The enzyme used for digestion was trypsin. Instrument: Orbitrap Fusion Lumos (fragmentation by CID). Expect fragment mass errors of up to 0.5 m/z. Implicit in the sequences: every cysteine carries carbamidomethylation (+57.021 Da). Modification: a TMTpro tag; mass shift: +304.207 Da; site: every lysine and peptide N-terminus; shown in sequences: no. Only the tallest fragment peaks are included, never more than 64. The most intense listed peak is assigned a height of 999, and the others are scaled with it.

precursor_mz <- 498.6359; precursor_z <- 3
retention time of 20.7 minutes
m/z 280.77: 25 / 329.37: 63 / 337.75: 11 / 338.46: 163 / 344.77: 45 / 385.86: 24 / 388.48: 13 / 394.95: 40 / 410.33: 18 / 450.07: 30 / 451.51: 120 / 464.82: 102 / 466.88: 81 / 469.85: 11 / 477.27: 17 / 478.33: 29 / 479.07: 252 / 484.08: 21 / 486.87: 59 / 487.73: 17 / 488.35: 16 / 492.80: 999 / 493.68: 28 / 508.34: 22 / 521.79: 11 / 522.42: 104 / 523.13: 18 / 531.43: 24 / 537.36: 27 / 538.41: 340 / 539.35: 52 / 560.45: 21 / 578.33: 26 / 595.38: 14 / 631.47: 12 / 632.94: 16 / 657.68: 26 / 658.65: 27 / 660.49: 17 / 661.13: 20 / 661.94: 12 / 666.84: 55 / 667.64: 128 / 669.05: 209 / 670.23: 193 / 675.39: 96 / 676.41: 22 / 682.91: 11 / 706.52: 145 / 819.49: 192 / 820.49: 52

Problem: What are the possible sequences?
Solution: TATQLHSK - high

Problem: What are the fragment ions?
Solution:
mz,ion
338.46,y3^2+
344.77,b4-H2O^2+
394.95,y4^2+
451.51,y1
479.07,b6^2+
492.80,p-H2O^3+
522.42,b7^2+
538.41,y2
539.35,y2 M+1
560.45,b3-H2O
578.33,b3
675.39,y3
676.41,y3 M+1
706.52,b4
819.49,b5
820.49,b5 M+1

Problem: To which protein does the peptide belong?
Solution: Cyclin-dependent kinase 13 (CDK13, Q14004), residues 670 to 677.

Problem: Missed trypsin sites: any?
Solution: None were missed.

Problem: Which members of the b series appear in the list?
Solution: b3, b4, b5, b6 and b7.